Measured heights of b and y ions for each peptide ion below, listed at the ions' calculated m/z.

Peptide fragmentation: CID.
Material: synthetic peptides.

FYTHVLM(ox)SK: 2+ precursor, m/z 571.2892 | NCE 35
234.145; 88 <y2> / 311.139; 263 <b2> / 365.699; 263 <y6++> / 381.180; 158 <y3> / 412.187; 158 <b3> / 416.223; 999 <y7++> /
494.264; 561 <y4> / 498.236; 298 <b8++> / 549.246; 193 <b4> / 593.333; 491 <y5> / 648.314; 333 <b5> / 730.392; 579 <y6> /
761.398; 158 <b6> / 831.439; 929 <y7> / 908.433; 123 <b7> / 994.503; 35 <y8> / 995.466; 88 <b8>

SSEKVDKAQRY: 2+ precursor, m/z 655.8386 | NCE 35
304.114; 30 <b3> / 338.182; 80 <y2> / 423.222; 30 <b8++> / 432.209; 90 <b4> / 440.238; 30 <y7++> / 466.241; 100 <y3> /
487.251; 30 <b9++> / 504.285; 689 <y8++> / 531.277; 559 <b5> / 537.278; 490 <y4> / 565.302; 529 <b10++> / 568.807; 519 <y9++> /
612.323; 180 <y10++> / 646.304; 889 <b6> / 665.373; 999 <y5> / 774.399; 50 <b7> / 780.400; 999 <y6> / 845.436; 80 <b8> /
879.468; 859 <y7> / 973.495; 20 <b9> / 1007.563; 90 <y8>

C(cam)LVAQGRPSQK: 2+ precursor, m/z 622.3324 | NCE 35
274.122; 289 <b2> / 275.171; 55 <y2> / 362.203; 22 <y3> / 373.190; 588 <b3> / 400.722; 44 <y7++> / 436.241; 55 <y8++> /
441.734; 78 <b8++> / 444.228; 100 <b4> / 459.256; 344 <y4> / 485.250; 22 <b9++> / 485.775; 377 <y9++> / 542.317; 111 <y10++> /
549.280; 266 <b10++> / 572.286; 133 <b5> / 615.357; 100 <y5> / 672.379; 655 <y6> / 785.409; 533 <b7> / 800.437; 411 <y7> /
871.474; 999 <y8> / 882.461; 22 <b8> / 969.493; 78 <b9> / 970.543; 500 <y9> / 1083.627; 11 <y10> / 1097.552; 144 <b10>

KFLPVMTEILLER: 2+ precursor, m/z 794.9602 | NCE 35
276.171; 20 <b2> / 304.162; 10 <y2> / 389.255; 130 <b3> / 417.246; 20 <y3> / 530.330; 40 <y4> / 585.376; 20 <b5> /
600.836; 120 <y10++> / 643.414; 50 <y5> / 657.378; 140 <y11++> / 707.904; 10 <b12++> / 716.416; 50 <b6> / 730.913; 20 <y12++> /
772.456; 90 <y6> / 873.504; 120 <y7> / 946.507; 20 <b8> / 1004.544; 150 <y8> / 1059.591; 20 <b9> / 1103.613; 60 <y9> /
1172.675; 20 <b10> / 1200.666; 999 <y10> / 1285.759; 10 <b11> / 1313.750; 150 <y11> / 1414.801; 20 <b12> / 1460.818; 110 <y12>

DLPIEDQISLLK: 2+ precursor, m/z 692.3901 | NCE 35
460.313; 30 <y4> / 568.298; 10 <b5> / 578.335; 999 <y10++> / 683.325; 20 <b6> / 816.483; 30 <y7> / 924.467; 30 <b8> /
945.525; 40 <y8> / 1058.609; 10 <y9> / 1155.662; 50 <y10> / 1237.667; 30 <b11>

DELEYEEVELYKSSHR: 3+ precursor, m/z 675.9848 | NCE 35
243.625; 30 <y4++> / 245.077; 110 <b2> / 312.178; 20 <y2> / 358.161; 60 <b3> / 445.746; 30 <y7++> / 486.242; 20 <y4> /
487.203; 80 <b4> / 510.267; 40 <y8++> / 559.801; 50 <y9++> / 614.337; 30 <y5> / 624.323; 90 <y10++> / 650.267; 90 <b5> /
688.844; 120 <y11++> / 770.376; 410 <y12++> / 770.856; 480 <b12++> / 777.400; 20 <y6> / 779.309; 30 <b6> / 834.897; 729 <y13++> /
857.888; 20 <b14++> / 890.484; 40 <y7> / 891.439; 999 <y14++> / 926.418; 10 <b15++> / 1007.420; 10 <b8>

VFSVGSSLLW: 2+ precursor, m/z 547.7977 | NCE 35
205.097; 350 <y1> / 247.144; 30 <b2> / 318.181; 150 <y2> / 334.176; 120 <b3> / 431.265; 100 <y3> / 433.245; 70 <b4> /
490.266; 70 <b5> / 518.297; 999 <y4> / 577.298; 779 <b6> / 605.329; 40 <y5> / 662.351; 190 <y6> / 664.330; 60 <b7> /
761.419; 130 <y7> / 777.414; 80 <b8> / 848.451; 30 <y8> / 890.498; 629 <b9>

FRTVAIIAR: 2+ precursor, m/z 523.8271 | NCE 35
175.119; 230 <y1> / 246.156; 60 <y2> / 272.184; 10 <y5++> / 288.169; 70 <b5++> / 304.177; 190 <b2> / 344.711; 30 <b6++> /
359.240; 110 <y3> / 401.253; 20 <b7++> / 405.224; 40 <b3> / 450.293; 70 <y8++> / 472.324; 130 <y4> / 504.293; 30 <b4> /
543.361; 300 <y5> / 575.330; 80 <b5> / 642.430; 290 <y6> / 688.414; 390 <b6> / 743.477; 999 <y7> / 801.498; 390 <b7> /
872.535; 470 <b8>

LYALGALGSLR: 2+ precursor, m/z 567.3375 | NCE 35
175.119; 10 <y1> / 277.155; 250 <b2> / 288.203; 40 <y2> / 348.192; 440 <b3> / 375.235; 150 <y3> / 429.264; 70 <y9++> /
432.257; 679 <y4> / 461.276; 210 <b4> / 510.795; 90 <y10++> / 518.297; 100 <b5> / 545.341; 460 <y5> / 589.334; 180 <b6> /
616.378; 200 <y6> / 673.399; 999 <y7> / 702.419; 410 <b7> / 759.440; 130 <b8> / 786.483; 370 <y8> / 846.472; 30 <b9> /
857.520; 609 <y9> / 959.556; 20 <b10> / 1020.584; 20 <y10>

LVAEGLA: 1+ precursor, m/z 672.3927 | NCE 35
284.197; 20 <b3> / 389.203; 60 <y4> / 413.239; 90 <b4> / 460.240; 140 <y5> / 470.261; 110 <b5> / 583.345; 999 <b6>

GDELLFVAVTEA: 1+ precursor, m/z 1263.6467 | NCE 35
528.266; 14 <b5> / 675.335; 29 <b6> / 736.388; 29 <y7> / 774.403; 174 <b7> / 845.440; 348 <b8> / 944.509; 999 <b9> /
1045.556; 478 <b10> / 1174.599; 536 <b11>

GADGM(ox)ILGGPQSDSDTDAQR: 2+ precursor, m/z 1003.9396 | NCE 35
303.178; 10 <y2> / 374.215; 90 <y3> / 448.150; 20 <b5> / 489.242; 50 <y4> / 561.234; 70 <b6> / 561.737; 20 <y10++> /
590.289; 120 <y5> / 610.263; 140 <y11++> / 667.284; 60 <y13++> / 674.318; 170 <b7> / 705.316; 60 <y6> / 731.339; 70 <b8> /
780.368; 20 <y15++> / 788.361; 70 <b9> / 792.348; 200 <y7> / 853.886; 30 <y16++> / 882.397; 130 <y17++> / 907.375; 130 <y8> /
939.910; 60 <y18++> / 994.407; 260 <y9> / 1013.472; 10 <b11> / 1100.504; 40 <b12> / 1215.531; 100 <b13> / 1219.519; 300 <y11> /
1276.540; 420 <y12> / 1302.563; 30 <b14> / 1333.562; 999 <y13> / 1417.590; 50 <b15> / 1446.646; 360 <y14> / 1518.638; 20 <b16> /
1559.730; 60 <y15> / 1633.665; 50 <b17> / 1704.702; 20 <b18> / 1832.760; 50 <b19>

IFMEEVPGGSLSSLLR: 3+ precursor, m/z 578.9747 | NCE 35
175.119; 54 <y1> / 201.147; 18 <y3++> / 244.663; 18 <y4++> / 261.160; 375 <b2> / 288.203; 54 <y2> / 344.721; 36 <y6++> /
388.237; 18 <y7++> / 392.200; 107 <b3> / 401.287; 71 <y3> / 416.748; 18 <y8++> / 445.259; 36 <y9++> / 488.319; 339 <y4> /
493.785; 606 <y10++> / 521.243; 161 <b4> / 543.319; 178 <y11++> / 575.351; 89 <y5> / 607.841; 178 <y12++> / 650.285; 268 <b5> /
672.362; 161 <y13++> / 688.435; 143 <y6> / 737.882; 749 <y14++> / 749.354; 999 <b6> / 775.467; 54 <y7> / 811.416; 89 <y15++> /
832.489; 36 <y8> / 846.407; 71 <b7> / 889.510; 107 <y9> / 903.428; 36 <b8> / 960.450; 36 <b9> / 986.563; 89 <y10> /
1047.482; 89 <b10>